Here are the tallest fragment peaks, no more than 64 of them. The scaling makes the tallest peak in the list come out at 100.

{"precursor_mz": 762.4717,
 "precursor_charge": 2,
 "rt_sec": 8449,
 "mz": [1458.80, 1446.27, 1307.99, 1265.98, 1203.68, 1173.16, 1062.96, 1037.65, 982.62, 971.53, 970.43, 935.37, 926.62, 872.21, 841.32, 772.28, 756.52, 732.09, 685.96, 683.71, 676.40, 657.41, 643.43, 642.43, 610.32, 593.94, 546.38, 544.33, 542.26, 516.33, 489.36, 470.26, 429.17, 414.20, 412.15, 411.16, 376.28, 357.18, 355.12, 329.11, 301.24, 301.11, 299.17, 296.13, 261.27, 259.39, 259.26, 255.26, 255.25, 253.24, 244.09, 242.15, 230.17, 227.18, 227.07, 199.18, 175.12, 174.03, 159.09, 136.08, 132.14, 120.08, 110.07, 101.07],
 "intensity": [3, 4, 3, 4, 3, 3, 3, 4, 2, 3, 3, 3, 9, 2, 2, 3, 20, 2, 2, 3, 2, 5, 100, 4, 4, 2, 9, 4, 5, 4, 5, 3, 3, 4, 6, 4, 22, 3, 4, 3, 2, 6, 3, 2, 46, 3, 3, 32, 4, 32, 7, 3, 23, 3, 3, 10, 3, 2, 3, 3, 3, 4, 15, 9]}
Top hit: LLQDQGIIPGIK[TMT6plex]
Confidence: very high, 99%
Modifications: a TMT 6/10/11-plex tag on K12
Chemical formula: C67[13C]4H123N16[15N]O19
Calculated monoisotopic mass: 1522.9286 Da
Precursor error: +0.2 ppm
Intensity explained: 47%
Cleavages seen: 8 of 11
Residues whose order the peaks leave open: Q3-D4, G6-I7
Assigned peaks: 376.28 is y1, 489.36 is y2, 546.38 is y3, 643.43 is y4, 756.52 is y5, 926.62 is y7, 227.18 is b2, 470.26 is b4, 1037.65 is y8-NH3, 199.18 is a2, 299.17 is internal QGI, 301.11 is internal DQG, 357.18 is internal LQD, 414.20 is internal DQGI, 429.17 is internal QDQG, 101.07 is imm(Q), 230.17 is whole tag

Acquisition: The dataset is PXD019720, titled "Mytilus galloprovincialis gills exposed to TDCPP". The sample derives from Mytilus galloprovincialis. Experimental condition: run type: fraction series; material: gills; mixed conditions: control, solvent control (acetone) and TDCPP 10 µg/L at 7 and 28 days; extract: high pH reversed-phase peptide fraction; fraction: fraction 5. Proteins were cut into peptides with trypsin. Which instrument? LTQ Orbitrap Elite.